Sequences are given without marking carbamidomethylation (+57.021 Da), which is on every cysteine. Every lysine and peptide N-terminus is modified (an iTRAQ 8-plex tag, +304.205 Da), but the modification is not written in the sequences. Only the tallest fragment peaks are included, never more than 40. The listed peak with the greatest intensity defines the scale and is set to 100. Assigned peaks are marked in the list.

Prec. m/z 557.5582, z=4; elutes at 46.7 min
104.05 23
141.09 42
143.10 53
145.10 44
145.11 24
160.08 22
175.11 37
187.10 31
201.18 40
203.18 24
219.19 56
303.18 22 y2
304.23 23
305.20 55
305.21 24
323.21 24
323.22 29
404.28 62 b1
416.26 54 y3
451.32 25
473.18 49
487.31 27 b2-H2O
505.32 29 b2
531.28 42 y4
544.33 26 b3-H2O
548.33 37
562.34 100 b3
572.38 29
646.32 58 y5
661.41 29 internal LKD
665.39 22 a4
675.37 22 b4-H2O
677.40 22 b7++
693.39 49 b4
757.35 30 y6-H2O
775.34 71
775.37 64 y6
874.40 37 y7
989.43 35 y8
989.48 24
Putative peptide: VTGMLKDVEDDLQR - high, 99%
Modifications: only the fixed ones | Molecular formula: C81[13C]14H163N25[15N]2O31S | Precursor mass error: -4.6 ppm | Share of listed intensity explained: 48% | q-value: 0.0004 | Protein: N-alpha-acetyltransferase 35, NatC auxiliary subunit (Naa35, Q6PHQ8) | Location: 193-206 | Taxon: Mus musculus | Measured neutral mass: 2226.204 Da | Order not shown by the fragments: L5-K6, Q13-R14

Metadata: Species: Mus musculus. Digestion: trypsin. Instrument = TripleTOF 5600.